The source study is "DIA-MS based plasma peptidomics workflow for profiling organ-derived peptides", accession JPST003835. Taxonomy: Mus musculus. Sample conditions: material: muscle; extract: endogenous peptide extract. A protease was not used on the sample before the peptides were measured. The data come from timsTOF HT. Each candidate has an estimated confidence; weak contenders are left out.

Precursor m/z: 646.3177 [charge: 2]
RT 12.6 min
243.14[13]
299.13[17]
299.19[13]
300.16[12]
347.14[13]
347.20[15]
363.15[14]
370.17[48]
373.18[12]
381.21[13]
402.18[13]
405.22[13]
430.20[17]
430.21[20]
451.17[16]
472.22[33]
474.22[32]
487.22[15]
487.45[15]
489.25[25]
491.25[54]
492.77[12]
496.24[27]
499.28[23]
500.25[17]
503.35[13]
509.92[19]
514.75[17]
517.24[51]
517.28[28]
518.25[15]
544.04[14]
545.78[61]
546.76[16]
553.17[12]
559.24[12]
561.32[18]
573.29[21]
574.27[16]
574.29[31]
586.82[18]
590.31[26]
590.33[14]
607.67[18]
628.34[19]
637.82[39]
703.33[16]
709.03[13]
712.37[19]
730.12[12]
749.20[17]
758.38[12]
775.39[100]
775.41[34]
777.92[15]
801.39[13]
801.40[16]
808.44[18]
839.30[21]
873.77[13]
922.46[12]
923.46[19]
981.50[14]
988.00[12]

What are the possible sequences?
SGGPAFGQVKSQE (confidence 99%)

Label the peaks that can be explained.
b4 at 299.13 | y3 at 363.15 | b5 at 370.17 | y4-NH3 at 474.22 | a6 at 489.25 | y4 at 491.25 | b11-NH3^2 at 500.25 | b6 at 517.24 | y10^2 at 545.78 | y5-NH3 at 573.29 | b7 at 574.27 | y11^2 at 574.29 | y5 at 590.31 | y7 at 775.39 | b9 at 801.39 | y8 at 922.46

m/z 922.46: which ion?
m/z 922.46 is y8: the last 8 residues (FGQVKSQE), charge 1+.